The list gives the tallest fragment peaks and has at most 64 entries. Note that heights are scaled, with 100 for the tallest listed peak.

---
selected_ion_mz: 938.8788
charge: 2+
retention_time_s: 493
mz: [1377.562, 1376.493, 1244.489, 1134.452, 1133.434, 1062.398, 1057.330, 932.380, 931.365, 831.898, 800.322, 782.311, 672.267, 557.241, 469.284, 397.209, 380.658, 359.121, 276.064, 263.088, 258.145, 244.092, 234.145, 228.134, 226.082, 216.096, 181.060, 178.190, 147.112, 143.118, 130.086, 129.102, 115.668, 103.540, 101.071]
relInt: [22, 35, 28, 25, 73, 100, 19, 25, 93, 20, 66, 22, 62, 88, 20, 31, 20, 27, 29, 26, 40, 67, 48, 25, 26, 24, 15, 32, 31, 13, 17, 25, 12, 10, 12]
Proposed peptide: SGLNEDQAMMQDC[Carbamidomethyl]YSK (confident, 99%)
Modifications: carbamidomethylation on C13
Formula: C74H117N21O30S3
Calculated monoisotopic mass: 1875.7437 Da
Error: -0.4 ppm
Intensity explained: 78%
Bonds covered: 10 of 15
Measured neutral mass: 1875.743 Da
Order not fixed by the main ion series: S1-L3, N4-Q7
Marked peaks: 101.07: immonium Q; 129.10: y1-H2O; 130.09: y1-NH3; 147.11: y1; 216.10: int. NE-CO; 226.08: int. NE-H2O; 228.13: int. LN; 234.15: y2; 244.09: int. NE; 258.15: b3; 263.09: int. MM; 276.06: int. DC[Carbamidomethyl]; 359.12: int. NED; 397.21: y3; 557.24: y4; 672.27: y5; 782.31: y6-H2O; 800.32: y6; 931.37: y7; 1062.40: y8; 1133.43: y9; 1244.49: y10-NH3

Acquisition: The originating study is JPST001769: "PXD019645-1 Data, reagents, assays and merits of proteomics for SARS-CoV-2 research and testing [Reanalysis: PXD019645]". The proteins were cleaved with trypsin. Spectra were acquired on Orbitrap Fusion Lumos.